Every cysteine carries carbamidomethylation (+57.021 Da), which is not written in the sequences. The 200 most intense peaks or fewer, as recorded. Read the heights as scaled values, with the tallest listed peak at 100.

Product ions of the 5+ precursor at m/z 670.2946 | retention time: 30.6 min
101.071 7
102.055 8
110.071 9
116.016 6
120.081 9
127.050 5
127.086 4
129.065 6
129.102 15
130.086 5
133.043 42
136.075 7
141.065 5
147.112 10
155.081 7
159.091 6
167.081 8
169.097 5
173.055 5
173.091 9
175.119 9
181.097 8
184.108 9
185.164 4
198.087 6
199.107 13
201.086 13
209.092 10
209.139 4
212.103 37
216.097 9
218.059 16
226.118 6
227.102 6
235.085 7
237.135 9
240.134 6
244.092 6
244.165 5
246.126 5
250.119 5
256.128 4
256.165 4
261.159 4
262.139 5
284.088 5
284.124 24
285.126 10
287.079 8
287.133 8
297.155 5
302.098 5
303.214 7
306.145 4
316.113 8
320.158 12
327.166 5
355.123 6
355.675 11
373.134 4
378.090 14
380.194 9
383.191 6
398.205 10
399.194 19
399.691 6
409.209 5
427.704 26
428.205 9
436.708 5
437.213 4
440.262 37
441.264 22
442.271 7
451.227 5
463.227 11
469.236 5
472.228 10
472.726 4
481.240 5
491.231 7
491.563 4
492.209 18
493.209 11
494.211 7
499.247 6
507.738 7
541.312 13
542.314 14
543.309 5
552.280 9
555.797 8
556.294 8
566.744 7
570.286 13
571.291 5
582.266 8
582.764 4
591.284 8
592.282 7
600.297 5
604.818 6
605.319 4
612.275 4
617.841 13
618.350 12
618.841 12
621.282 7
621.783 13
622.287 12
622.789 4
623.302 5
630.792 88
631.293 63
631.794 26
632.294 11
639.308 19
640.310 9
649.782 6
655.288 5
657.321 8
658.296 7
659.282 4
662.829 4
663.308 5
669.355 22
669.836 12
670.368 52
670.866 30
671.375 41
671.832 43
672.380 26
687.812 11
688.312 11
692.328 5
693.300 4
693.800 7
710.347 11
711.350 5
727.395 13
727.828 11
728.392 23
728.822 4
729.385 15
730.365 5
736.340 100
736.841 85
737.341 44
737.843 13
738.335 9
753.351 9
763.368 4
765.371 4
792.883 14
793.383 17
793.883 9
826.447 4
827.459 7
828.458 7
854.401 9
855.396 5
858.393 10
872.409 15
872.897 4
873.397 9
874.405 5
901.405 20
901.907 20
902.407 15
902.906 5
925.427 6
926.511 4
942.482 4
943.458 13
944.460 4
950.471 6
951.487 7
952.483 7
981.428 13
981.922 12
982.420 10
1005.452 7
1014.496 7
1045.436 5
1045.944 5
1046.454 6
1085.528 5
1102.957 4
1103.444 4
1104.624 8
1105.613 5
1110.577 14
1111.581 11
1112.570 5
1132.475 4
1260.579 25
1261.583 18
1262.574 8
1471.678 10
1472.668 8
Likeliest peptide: TPGAATASASGAAEDGACGCLPNPGTFEECHRK (98%)
Elemental formula: C135H211N43O51S3 | Calculated mass: 3346.4401 Da | Mass error: -1.0 ppm | Bonds covered: 25 of 32 | Residues whose order the peaks leave open: T1-P2, A9-G11, G16-A17, G25-T26, C30-H31
Annotation: 101.07 int GA-CO; 102.06 imm(E); 110.07 imm(H); 120.08 imm(F); 127.09 int PG-CO; 129.07 int GA; 129.10 y1-H2O; 130.09 y1-NH3; 133.04 imm(C(cam)); 147.11 y1; 155.08 int PG; 173.06 int DG; 173.09 int AT; 181.10 b2-H2O; 184.11 int PN-CO; 198.09 int ASG-H2O; 199.11 b2; 201.09 int AE; 212.10 int PN; 216.10 int ASG; 218.06 int CG; 226.12 int PGA; 244.09 int DGA; 256.13 b3; 284.09 int EDG-H2O; 287.13 int ASGA; 297.16 int PGAA; 302.10 int EDG; 303.21 y2; 306.15 int GTF; 316.11 int AED; 327.17 b4; 373.13 int AEDG; 378.09 int CGC; 380.19 b5-H2O; 398.21 b5; 469.24 int PGAATA; 481.24 b6-H2O; 491.23 y12 3+; 491.56 y12 3+ M+1; 499.25 b6; 552.28 b7-H2O; 570.29 b7; 571.29 b7 M+1; 582.27 y9 2+; 582.76 y9 2+ M+1; 600.30 y4; 621.78 y10-H2O 2+; 622.29 y10-H2O 2+ M+1; 622.79 y10-H2O 2+ M+2; 630.79 y10 2+; 631.29 y10 2+ M+1; 631.79 y10 2+ M+2; 632.29 y10 2+ M+3; 639.31 b8-H2O; 640.31 b8-H2O M+1; 657.32 b8; 687.81 y11 2+; 688.31 y11 2+ M+1; 710.35 b9-H2O; 711.35 b9-H2O M+1; 727.83 y12-NH3 2+; 736.34 y12 2+; 736.84 y12 2+ M+1; 737.34 y12 2+ M+2; 737.84 y12 2+ M+3; 792.88 y13 2+; 793.38 y13 2+ M+1; 793.88 y13 2+ M+2; 854.40 b11-H2O; 855.40 b11-H2O M+1; 858.39 y6; 872.41 b11; 872.90 y14 2+; 901.41 y15 2+; 901.91 y15 2+ M+1; 902.41 y15 2+ M+2; 902.91 y15 2+ M+3; 925.43 b12-H2O; 943.46 b12; 944.46 b12 M+1; 981.43 y16 2+; 981.92 y16 2+ M+1; 982.42 y16 2+ M+2; 1005.45 y7; 1014.50 b13; 1045.44 y18 2+; 1045.94 y18 2+ M+1; 1046.45 y18 2+ M+2; 1102.96 y19 2+; 1260.58 y10; 1261.58 y10 M+1; 1471.68 y12

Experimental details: The material is from Homo sapiens. Sample details: run type: fraction series; strain: MHCC97H; material: cells; health: hepatocellular carcinoma; method: Q Exactive, data-dependent LC-MS/MS. Which fragmentation method? HCD.